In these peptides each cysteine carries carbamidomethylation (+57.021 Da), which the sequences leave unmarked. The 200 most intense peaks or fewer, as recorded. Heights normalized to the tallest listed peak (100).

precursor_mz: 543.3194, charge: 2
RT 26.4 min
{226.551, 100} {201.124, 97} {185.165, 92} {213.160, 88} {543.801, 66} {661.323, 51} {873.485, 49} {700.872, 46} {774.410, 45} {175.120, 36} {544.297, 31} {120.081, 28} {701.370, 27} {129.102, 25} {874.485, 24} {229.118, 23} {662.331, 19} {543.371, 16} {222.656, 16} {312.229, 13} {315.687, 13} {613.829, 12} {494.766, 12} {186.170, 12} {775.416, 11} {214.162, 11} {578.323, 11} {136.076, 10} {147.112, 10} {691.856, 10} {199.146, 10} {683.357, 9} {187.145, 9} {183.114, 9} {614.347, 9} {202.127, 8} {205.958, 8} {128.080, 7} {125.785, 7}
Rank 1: IVVIGNQSAGK
Assignment confidence: 0.90
Mods: none
Chemical formula: C47H84N14O15
Share of listed intensity explained: 43%
Bonds covered: 4 of 10
Precursor neutral mass: 1084.624 Da
Peak assignments: y1-18 = 129.102, y1 = 147.112, a2 = 185.165, a2 13C = 186.170, int(VV) = 199.146, b2 = 213.160, b2 13C = 214.162, b3 = 312.229, y7 = 661.323, y7 13C = 662.331, y8 = 774.410, y8 13C = 775.416, y9 = 873.485, y9 13C = 874.485

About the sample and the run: Organism: Fomitopsis pinicola. The protease here was trypsin. The mass spectrometer was Orbitrap Exploris 480.